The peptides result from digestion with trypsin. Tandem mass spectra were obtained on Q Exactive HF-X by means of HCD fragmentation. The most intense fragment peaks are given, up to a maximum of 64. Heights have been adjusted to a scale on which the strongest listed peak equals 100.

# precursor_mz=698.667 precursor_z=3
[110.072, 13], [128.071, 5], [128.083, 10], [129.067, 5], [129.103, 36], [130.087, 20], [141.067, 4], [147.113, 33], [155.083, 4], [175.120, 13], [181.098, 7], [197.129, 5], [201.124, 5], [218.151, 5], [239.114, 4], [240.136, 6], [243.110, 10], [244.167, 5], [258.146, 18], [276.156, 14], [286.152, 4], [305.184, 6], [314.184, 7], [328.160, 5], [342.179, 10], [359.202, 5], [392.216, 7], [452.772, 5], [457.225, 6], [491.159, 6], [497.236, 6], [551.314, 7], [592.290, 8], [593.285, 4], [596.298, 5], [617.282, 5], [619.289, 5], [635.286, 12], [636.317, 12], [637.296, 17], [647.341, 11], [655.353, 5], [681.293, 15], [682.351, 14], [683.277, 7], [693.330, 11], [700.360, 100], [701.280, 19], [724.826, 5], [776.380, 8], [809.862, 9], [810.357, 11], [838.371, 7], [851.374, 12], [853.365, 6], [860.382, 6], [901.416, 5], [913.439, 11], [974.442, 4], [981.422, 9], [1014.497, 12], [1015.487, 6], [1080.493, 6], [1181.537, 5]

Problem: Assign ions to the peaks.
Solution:
mz,ion
110.072,imm. H
129.103,y1-H2O+
130.087,y1-NH3+
147.113,y1+
258.146,y2-H2O+
276.156,y2+
457.225,y8++
592.290,b5+
647.341,y6+
693.330,b6+
776.380,y7+
809.862,b14++
810.357,b14++ isotope
851.374,b15-H2O++
853.365,b7+
860.382,b15++
901.416,b16-NH3++
913.439,y8+
974.442,b17++
981.422,b8+
1014.497,y9+
1080.493,b9+
1181.537,b10+

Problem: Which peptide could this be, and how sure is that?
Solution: SRNSFTC[Carbamidomethyl]QVTHEGNTVEK
Probability correct: 0.99